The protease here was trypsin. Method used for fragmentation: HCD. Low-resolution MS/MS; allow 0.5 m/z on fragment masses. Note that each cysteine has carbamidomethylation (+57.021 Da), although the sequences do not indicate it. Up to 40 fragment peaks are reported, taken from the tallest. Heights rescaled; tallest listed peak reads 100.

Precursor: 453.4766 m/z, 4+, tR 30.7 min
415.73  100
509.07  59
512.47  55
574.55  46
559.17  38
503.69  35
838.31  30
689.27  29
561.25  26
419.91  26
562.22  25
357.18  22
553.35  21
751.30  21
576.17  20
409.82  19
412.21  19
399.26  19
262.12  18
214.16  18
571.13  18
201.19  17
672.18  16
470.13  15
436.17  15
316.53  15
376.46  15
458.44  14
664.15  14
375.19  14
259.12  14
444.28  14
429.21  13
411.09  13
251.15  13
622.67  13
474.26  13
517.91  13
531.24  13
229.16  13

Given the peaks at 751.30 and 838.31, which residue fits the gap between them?
The step is 87.01; serine (S) has residue mass 87.03 and matches it.

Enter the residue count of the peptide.
Its length is 18 residues.

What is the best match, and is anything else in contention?
SGNLGFIVNASSGHAHDK (99%)

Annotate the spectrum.
262.12 (y2) | 399.26 (y3) | 470.13 (y4) | 664.15 (y6) | 751.30 (y7) | 838.31 (y8) | 512.47 (y10 2+) | 259.12 (b3) | 429.21 (b5) | 576.17 (b6) | 689.27 (b7) | 531.24 (b11 2+) | 574.55 (b12 2+) | 411.09 (b5-H2O) | 559.17 (b6-NH3)

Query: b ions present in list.
b3, b5, b6, b7, b11 and b12.

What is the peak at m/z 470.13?
m/z 470.13 is labelled y4, which refers to the last 4 residues (AHDK), charge 1+.

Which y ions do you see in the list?
y2, y3, y4, y6, y7, y8 and y10.

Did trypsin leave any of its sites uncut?
Count: 0.